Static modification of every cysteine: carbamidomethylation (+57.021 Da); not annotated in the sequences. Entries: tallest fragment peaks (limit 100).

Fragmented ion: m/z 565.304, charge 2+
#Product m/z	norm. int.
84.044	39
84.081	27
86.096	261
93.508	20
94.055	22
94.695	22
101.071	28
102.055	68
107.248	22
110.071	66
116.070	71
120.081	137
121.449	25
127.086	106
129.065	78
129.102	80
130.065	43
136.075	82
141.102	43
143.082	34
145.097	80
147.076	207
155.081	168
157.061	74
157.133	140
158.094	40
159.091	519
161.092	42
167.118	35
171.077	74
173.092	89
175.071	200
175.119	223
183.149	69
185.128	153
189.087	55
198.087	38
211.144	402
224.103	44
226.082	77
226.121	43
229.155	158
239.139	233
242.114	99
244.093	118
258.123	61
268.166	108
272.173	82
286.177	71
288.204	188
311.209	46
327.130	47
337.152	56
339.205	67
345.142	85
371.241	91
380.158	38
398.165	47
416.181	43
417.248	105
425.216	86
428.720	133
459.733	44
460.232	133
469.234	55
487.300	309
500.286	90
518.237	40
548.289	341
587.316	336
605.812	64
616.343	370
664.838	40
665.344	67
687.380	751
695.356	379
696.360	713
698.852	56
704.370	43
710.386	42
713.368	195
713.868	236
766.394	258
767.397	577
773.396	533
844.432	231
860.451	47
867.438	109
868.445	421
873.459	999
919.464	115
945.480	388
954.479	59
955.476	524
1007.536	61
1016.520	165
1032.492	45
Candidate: IATAWSEVPR
Estimated confidence: 0.99
Could also be: -
Modified residues: none
Chemical formula: C51H80N14O15
Calculated monoisotopic mass: 1128.5928 Da
Bond coverage: 9 of 9
Protein match: Transmembrane protein (TGME49_288840, S8EZT3)
Residues: 32-41
Interpreted peaks:
  84.044 Imm-E-H2O
  86.096 Imm-L/I
  102.055 Imm-E
  157.133 a2
  158.094 y1-NH3
  159.091 Imm-W
  167.118 b2-H2O
  175.119 y1
  185.128 b2
  268.166 b3-H2O
  272.173 y2
  286.177 b3
  339.205 b4-H2O
  371.241 y3
  500.286 y4
  587.316 y5
  773.396 y6
  844.432 y7
  945.480 y8
  1016.520 y9

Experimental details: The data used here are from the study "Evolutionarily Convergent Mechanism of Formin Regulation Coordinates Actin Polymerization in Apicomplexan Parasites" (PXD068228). The sample under study is from Toxoplasma gondii ME49. The sample was digested using trypsin. Data were collected on Orbitrap Eclipse.